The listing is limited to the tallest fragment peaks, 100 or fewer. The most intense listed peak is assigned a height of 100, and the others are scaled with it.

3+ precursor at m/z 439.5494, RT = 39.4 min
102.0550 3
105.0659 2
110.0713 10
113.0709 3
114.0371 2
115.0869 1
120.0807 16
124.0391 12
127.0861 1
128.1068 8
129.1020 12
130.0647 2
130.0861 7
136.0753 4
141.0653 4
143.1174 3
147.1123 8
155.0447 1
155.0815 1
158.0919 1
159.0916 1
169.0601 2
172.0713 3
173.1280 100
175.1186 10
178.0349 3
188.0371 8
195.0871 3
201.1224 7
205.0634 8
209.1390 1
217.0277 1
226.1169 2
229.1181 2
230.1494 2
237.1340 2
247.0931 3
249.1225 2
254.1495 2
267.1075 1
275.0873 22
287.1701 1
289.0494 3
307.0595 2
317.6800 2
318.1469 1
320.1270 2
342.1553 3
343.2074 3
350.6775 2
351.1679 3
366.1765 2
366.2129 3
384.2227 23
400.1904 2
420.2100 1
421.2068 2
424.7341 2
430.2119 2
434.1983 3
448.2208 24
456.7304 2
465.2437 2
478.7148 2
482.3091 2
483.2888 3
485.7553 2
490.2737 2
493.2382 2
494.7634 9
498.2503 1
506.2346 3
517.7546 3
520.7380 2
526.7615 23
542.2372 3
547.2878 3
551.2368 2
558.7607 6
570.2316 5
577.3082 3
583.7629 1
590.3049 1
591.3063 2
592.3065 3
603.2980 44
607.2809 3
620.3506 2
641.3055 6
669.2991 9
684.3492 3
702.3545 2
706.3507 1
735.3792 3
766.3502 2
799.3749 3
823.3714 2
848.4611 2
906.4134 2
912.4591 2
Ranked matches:
- SIGM(ox)IDHVPGM(ox)K (very strong)
Modified residues: oxidation on M4 and oxidation on M11
Elemental formula: C55H93N15O18S2
Calculated monoisotopic mass: 1315.6264 Da
Backbone bonds with an ion: 8 of 11
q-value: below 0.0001
Protein: Thiamine thiazole synthase, chloroplastic (THI1, Q38814)
Order not fixed by the main ion series: S1-I2, G3-M4, G10-M11
Fragment assignments: imm. H (110.0713), y1-H2O (129.1020), y1-NH3 (130.0861), y1 (147.1123), a2 (173.1280), b2 (201.1224), a3 (230.1494), internal VPG (254.1495), y3-CH4SO (287.1701), internal IGM(ox) (318.1469), y3 (351.1679), internal IDH (366.1765), y4-CH4SO (384.2227), y7++ (400.1904), y8-CH4SO++ (424.7341), y4-H2O (430.2119), y4 (448.2208), y8++ (456.7304), internal IDHV (465.2437), y5-CH4SO (483.2888), y10-CH4SO++ (526.7615), y5 (547.2878), y10++ (558.7607), y6-CH4SO (620.3506), y6 (684.3492), b7-CH4SO (706.3507), y7-CH4SO (735.3792), y7 (799.3749), y8-CH4SO (848.4611), y8 (912.4591)

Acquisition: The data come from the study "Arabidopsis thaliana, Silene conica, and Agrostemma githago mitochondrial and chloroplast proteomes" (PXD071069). The sample: organism: Arabidopsis thaliana; strain: Col-0; material: purified chloroplasts from rosette leaves; time: about 9 weeks after sowing; medium: potting mix, short day (10 h light); extract: PreOmics iST lysis, S-trap tryptic digest. Digestion protease: trypsin. Fragment spectra were generated by HCD and measured on Q Exactive HF.